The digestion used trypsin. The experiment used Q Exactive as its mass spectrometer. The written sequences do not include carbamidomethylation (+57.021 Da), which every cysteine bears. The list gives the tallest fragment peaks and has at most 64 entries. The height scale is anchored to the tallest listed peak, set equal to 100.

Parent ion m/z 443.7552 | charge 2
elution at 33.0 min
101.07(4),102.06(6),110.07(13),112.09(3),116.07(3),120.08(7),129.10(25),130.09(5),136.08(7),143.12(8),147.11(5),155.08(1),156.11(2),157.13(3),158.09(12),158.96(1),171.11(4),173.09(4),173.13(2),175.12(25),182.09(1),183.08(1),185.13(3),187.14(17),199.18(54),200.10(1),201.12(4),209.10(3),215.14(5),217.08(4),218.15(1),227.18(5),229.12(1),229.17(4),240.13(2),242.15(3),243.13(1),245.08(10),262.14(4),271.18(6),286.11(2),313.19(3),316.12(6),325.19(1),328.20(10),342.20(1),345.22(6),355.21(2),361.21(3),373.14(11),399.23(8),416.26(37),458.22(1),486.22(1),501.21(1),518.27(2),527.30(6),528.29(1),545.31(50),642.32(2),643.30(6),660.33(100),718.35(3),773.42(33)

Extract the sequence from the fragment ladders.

The precursor is at m/z 443.7552, its charge is 2+, and its neutral mass is 885.496 Da.

y series, read from the C-terminus, beginning at water plus a proton (19.018):
y1 175.12: +156.10 = R
y3 345.22: +170.10 = a gap, perhaps A + V, or G + L/I
y4 416.26: +71.04 = A
y5 545.31: +129.05 = E
y6 660.33: +115.02 = D
y7 773.42: +113.09 = L/I
Whole peptide (MH+) minus the last y ion: 113.08 = L/I

Here is the b series, read from the N-terminus and starting from a proton (1.007):
b2 227.18: +226.17 = maybe L/I + L/I
b3 342.20: +115.02 = D

These singly charged ions give only part of the sequence: LLDEA{170.10}R. L stands for leucine or isoleucine, which have the same mass.

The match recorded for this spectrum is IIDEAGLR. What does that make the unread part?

GL accounts for the 170.10 gap (calc. 170.106).
Peptide mass: 885.492 Da (calculated).

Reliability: 0.95
What each peak is:
* 102.06 = Imm-E
* 112.09 = Imm-R-NH3
* 143.12 = internal-GL-CO
* 158.09 = y_1-NH3
* 171.11 = internal-GL
* 175.12 = y_1
* 199.18 = a_2
* 201.12 = internal-ID-CO
* 217.08 = internal-DE-CO
* 227.18 = b_2
* 229.12 = internal-ID
* 242.15 = internal-AGL
* 245.08 = internal-DE
* 271.18 = y_2-NH3
* 316.12 = internal-DEA
* 328.20 = y_3-NH3
* 342.20 = b_3
* 345.22 = y_3
* 373.14 = internal-DEAG
* 399.23 = y_4-NH3
* 416.26 = y_4
* 527.30 = y_5-H2O
* 545.31 = y_5
* 642.32 = y_6-H2O
* 643.30 = y_6-NH3
* 660.33 = y_6
* 773.42 = y_7